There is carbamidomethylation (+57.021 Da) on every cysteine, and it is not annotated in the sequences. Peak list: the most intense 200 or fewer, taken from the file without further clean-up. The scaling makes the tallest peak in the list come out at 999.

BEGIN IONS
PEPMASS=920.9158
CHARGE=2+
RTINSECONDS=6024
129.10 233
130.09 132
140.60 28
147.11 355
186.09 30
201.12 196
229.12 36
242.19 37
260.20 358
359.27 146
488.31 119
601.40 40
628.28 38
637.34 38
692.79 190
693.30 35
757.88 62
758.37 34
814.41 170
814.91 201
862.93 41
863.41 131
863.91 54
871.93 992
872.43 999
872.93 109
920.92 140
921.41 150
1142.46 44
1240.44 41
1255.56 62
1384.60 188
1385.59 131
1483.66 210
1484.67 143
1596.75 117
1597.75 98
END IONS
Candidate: DIGS(ph)DEEREEIEVLK
Est. probability: 0.99
Elemental formula: C73H122N19O34P | Mass error: +1.7 ppm | Backbone bonds with an ion: 8 of 14
Interpreted peaks:
y1	147.11
y2	260.20
y3	359.27
y4	488.31
y5	601.40
y10(2+)	637.34
y14(2+)	863.41
b2	229.12
b10	1240.44
y1-H2O	129.10
y1-NH3	130.09
y2-H2O	242.19
y13-H3PO4(2+)	757.88
y14-H3PO4(2+)	814.41
b10-H3PO4	1142.46
b11-H3PO4	1255.56
b11-H3PO4(2+)	628.28
b12-H3PO4	1384.60
b12-H3PO4(2+)	692.79
b13-H3PO4	1483.66
b14-H3PO4	1596.75
a2	201.12
parent-H3PO4(2+)	871.93
parent(2+)	920.92
b12-H3PO4(2+)+i	693.30
y14-H3PO4(2+)+i	814.91
y14(2+)+i	863.91
parent-H3PO4(2+)+i	872.43
parent-H3PO4(2+)+2i	872.93
parent(2+)+i	921.41
b13-H3PO4+i	1484.67
b14-H3PO4+i	1597.75

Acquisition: The sample material stems from Caenorhabditis elegans. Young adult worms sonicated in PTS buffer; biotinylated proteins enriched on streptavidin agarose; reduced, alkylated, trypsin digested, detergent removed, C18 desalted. Conditions of this sample: material: whole animals, neuronal proteins labelled by TurboID; genotype: pan-neuronal pkc-1(A160E) gain of function; pan-neuronal TurboID; time: young adult; extract: streptavidin-enriched proteins, phosphopeptides. Cleavage enzyme: trypsin. Spectra were recorded on Q Exactive HF using HCD fragmentation.